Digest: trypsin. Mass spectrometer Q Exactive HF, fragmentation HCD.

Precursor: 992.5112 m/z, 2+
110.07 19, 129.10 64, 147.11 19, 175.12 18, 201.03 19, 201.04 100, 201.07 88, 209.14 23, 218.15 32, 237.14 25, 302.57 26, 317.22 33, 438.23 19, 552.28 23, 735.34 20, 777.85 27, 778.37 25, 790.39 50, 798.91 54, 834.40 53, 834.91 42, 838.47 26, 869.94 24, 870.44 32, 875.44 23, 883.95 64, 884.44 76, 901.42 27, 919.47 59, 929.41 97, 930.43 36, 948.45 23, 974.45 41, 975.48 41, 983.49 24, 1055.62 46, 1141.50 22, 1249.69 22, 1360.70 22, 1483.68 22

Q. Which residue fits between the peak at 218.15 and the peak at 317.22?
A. Between the peaks lies a gap of 99.07, matching valine (V), for which the residue mass is 99.07.

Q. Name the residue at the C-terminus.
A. K, lysine.

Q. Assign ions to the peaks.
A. 147.11 = y1+ +K, 218.15 = y2+ +A, 317.22 = y3+ +V, 1055.62 = y10+, 1249.69 = y11+ +H[+57.0215], 790.39 = y14++ +NSE, 735.34 = b6+, 929.41 = b7+ +H[+57.0215], 1141.50 = b9+ +PD, 1483.68 = b12+ +KVD, 777.85 = b13++ +A, 834.40 = b14++ +L, 883.95 = b15++ +V, 919.47 = b16++ +A, 129.10 = y1-H2O+, 1360.70 = y12-H2O+, 875.44 = b15-NH3++, 901.42 = a7+, 983.49 = precursor-H2O++, 110.07 = immonium H, 884.44 = b15++ isotope

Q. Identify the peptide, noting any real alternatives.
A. FKENSEH[+57.0215]PDKVDALVAK
Confidence: 85%

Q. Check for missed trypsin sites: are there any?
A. The sequence shows 2: after K2 and K10.

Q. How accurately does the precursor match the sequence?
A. The expected m/z is 992.5104, making the error +0.9 ppm.